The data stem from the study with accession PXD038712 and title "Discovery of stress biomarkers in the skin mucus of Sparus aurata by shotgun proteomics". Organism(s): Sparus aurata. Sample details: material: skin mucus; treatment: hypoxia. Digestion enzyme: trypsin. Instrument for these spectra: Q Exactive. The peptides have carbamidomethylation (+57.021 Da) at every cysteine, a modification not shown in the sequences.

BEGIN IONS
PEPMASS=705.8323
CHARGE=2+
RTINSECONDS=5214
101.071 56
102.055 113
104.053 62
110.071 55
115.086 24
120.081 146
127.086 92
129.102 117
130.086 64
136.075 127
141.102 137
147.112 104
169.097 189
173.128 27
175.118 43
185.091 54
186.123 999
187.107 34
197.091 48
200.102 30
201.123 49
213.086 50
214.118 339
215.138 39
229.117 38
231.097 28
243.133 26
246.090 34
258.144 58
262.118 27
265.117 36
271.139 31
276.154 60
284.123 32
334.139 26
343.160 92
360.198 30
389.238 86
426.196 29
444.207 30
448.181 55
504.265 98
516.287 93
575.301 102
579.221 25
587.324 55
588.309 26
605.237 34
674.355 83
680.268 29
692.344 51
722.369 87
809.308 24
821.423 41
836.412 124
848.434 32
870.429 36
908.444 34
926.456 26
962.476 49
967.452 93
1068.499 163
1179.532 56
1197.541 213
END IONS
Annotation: 147.112 = y1+, 276.154 = y2+, 389.238 = y3+, 504.265 = y4+, 575.301 = y5+, 722.369 = y6+, 836.412 = y7+, 967.452 = y8+, 1068.499 = y9+, 1197.541 = y10+, 214.118 = b2+, 343.160 = b3+, 444.207 = b4+, 129.102 = y1-H2O+, 130.086 = y1-NH3+, 258.144 = y2-H2O+, 1179.532 = y10-H2O+, 197.091 = b2-NH3+, 426.196 = b4-H2O+, 186.123 = a2+, 201.123 = int VE-CO, 213.086 = int ET-H2O, 229.117 = int VE, 231.097 = int ET, 243.133 = int IE, 246.090 = int MN, 262.118 = int NF, 334.139 = int FAD, 448.181 = int NFAD, 102.055 = imm E, 104.053 = imm M, 120.081 = imm F
Match: NVETMNFADIEK, probability 0.99
Chemical formula: C60H95N15O22S; Precursor mass error: +0.3 ppm; Bonds covered: 10 of 11; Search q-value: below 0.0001; Protein: Dihydrolipoyllysine-residue succinyltransferase component of 2-oxoglutarate dehydrogenase complex, mitochondrial (DLST, A0A671V2Q1); Location: 330-341; Measured neutral mass: 1409.650 Da; Order not shown by the fragments: N1-V2
Probable co-eluting peptide: LTGIHETSSIEEFSAGVANR, 3+, precursor 706.69. Ions: 175.118 = y1+, 215.138 = b2+, 360.198 = y3+, 516.287 = y5+, 587.324 = y6+, 674.355 = y7+, 821.423 = y8+, 926.456 = b9+